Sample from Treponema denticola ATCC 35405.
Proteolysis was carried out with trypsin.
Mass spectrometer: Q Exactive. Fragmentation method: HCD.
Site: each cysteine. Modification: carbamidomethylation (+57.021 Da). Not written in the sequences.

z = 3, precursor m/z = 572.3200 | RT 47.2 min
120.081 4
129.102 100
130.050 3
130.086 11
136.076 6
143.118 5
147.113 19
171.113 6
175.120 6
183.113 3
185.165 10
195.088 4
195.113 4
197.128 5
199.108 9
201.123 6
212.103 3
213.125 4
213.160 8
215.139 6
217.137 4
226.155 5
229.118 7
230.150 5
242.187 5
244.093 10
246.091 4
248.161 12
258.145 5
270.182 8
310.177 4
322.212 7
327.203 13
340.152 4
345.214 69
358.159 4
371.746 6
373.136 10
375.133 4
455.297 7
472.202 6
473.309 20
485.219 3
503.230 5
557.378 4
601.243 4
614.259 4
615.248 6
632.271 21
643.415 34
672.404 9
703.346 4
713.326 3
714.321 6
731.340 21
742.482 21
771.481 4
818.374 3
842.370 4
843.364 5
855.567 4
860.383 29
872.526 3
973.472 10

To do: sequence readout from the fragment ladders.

The 3+ precursor at m/z 572.3200 corresponds to a neutral mass of 1713.938 Da.

Starting from water plus a proton (19.018), the y series reads from the C-terminus:
y1 147.113: +128.095 = K
y2 248.161: +101.048 = T
y3 345.214: +97.053 = P
y4 473.309: +128.095 = K
y6 643.415: +170.106 = a gap (could be A + V, or G + L/I, in either order)
y7 742.482: +99.067 = V
y8 855.567: +113.085 = L/I
Interval from the last y ion to the full peptide (MH+): 859.38 = an unread stretch

b-ion series, N-terminus onward, starting at 1.007 (a proton):
b 503.230: +502.223 = an unread stretch
b 632.271: +129.041 = E
b 731.340: +99.069 = V
b 860.383: +129.043 = E
b 973.472: +113.089 = L/I

That gives [502.223]EVELV[170.106]KPTK; these steps do not settle the rest. Leu and Ile weigh the same, so both are written L.

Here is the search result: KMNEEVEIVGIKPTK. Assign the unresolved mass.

The gap of 502.223 is KMNE, calculated 502.221.
The gap of 170.106 is GI, calculated 170.106.
Calculated mass 1713.934 Da; observed 1713.938 Da.

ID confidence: 99%
Fragment assignments: 129.102 = y_1-H2O, 130.086 = y_1-NH3, 143.118 = internal GI-CO, 147.113 = y_1, 171.113 = internal GI, 185.165 = internal IV-CO, 199.108 = internal PT, 201.123 = internal EV-CO, 213.160 = internal IV, 226.155 = internal KP, 229.118 = internal EV, 230.150 = y_2-H2O, 242.187 = internal IK, 244.093 = internal NE, 246.091 = internal MN, 248.161 = y_2, 270.182 = internal IVG, 322.212 = y_6++, 327.203 = y_3-H2O, 340.152 = internal EEV-H2O, 345.214 = y_3, 358.159 = internal EEV, 371.746 = y_7++, 373.136 = internal NEE, 375.133 = internal MNE, 455.297 = y_4-H2O, 472.202 = internal NEEV, 473.309 = y_4, 485.219 = b_4-H2O, 503.230 = b_4, 614.259 = b_5-H2O, 615.248 = b_5-NH3, 632.271 = b_5, 643.415 = y_6, 703.346 = a_6, 713.326 = b_6-H2O, 714.321 = b_6-NH3, 731.340 = b_6, 742.482 = y_7, 842.370 = b_7-H2O, 843.364 = b_7-NH3, 855.567 = y_8, 860.383 = b_7, 973.472 = b_8